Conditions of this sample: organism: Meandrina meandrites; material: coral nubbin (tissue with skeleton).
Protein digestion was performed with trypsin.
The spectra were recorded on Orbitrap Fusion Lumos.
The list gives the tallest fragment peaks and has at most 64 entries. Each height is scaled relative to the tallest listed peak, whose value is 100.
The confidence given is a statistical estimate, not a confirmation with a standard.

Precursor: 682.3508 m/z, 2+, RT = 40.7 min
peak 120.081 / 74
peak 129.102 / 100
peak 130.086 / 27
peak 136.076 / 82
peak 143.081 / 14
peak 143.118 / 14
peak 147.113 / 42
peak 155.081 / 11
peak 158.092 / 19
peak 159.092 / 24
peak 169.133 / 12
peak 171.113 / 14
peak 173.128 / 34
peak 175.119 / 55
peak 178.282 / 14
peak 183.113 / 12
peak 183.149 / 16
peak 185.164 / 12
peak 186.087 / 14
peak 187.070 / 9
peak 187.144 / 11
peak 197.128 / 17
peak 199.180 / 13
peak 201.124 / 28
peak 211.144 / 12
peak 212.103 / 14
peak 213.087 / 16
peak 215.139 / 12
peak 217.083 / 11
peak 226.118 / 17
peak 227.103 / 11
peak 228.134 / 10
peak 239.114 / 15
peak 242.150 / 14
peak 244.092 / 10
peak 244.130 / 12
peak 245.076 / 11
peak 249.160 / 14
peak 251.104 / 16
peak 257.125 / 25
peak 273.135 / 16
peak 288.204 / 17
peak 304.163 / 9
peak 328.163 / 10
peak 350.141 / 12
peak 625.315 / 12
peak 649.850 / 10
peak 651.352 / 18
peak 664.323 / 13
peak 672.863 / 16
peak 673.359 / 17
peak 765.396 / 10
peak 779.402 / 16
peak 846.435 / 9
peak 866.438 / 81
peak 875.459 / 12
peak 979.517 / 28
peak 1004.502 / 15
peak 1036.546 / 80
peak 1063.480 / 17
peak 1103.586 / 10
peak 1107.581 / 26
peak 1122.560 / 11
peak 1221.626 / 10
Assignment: AANAGLSQSLFER
Conf.: confident
Modifications: none
Elemental formula: C58H94N18O20
Monoisotopic mass: 1362.6892 Da
Precursor error: -1.6 ppm
Intensity explained: 36%
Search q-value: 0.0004
Fragment ions: 120.081 = F immonium, 143.081 = b2, 158.092 = y1-NH3, 175.119 = y1, 239.114 = b3-H2O, 242.150 = int AGL, 257.125 = b3, 304.163 = y2, 328.163 = b4, 651.352 = y5, 779.402 = y6, 866.438 = y7, 979.517 = y8, 1036.546 = y9, 1107.581 = y10, 1221.626 = y11